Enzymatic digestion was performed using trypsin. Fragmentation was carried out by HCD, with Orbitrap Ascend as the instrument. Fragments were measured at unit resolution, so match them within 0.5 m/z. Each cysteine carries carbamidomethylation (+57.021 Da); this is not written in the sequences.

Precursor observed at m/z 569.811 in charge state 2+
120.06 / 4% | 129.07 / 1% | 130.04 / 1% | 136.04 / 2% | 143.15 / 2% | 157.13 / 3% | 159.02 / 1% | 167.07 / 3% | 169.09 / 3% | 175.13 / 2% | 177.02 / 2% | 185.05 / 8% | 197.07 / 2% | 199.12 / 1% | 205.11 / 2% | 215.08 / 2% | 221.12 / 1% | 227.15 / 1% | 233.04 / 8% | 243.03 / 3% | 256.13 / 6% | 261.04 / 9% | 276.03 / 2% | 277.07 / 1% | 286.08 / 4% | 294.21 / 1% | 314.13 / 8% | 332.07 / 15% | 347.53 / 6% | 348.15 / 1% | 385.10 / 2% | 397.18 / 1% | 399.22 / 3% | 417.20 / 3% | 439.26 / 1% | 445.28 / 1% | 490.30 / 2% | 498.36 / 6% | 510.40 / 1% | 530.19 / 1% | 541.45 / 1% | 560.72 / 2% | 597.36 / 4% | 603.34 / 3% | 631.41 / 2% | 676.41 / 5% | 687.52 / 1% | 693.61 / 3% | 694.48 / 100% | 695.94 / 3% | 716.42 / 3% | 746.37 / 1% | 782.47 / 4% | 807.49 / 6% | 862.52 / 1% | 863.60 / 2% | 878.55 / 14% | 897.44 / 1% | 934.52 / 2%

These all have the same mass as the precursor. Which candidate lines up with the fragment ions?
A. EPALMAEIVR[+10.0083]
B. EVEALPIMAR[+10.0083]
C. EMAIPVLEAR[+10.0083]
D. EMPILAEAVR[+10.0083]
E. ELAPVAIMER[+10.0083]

It is C, EMAIPVLEAR[+10.0083].

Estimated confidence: 99%
Ion assignments: 185.05 [y1]; 256.13 [y2]; 385.10 [y3]; 498.36 [y4]; 597.36 [y5]; 694.48 [y6]; 807.49 [y7]; 878.55 [y8]; 261.04 [b2]; 332.07 [b3]; 167.07 [y1-H2O]; 676.41 [y6-H2O]; 243.03 [b2-H2O]; 314.13 [b3-H2O]; 233.04 [a2]; 417.20 [a4]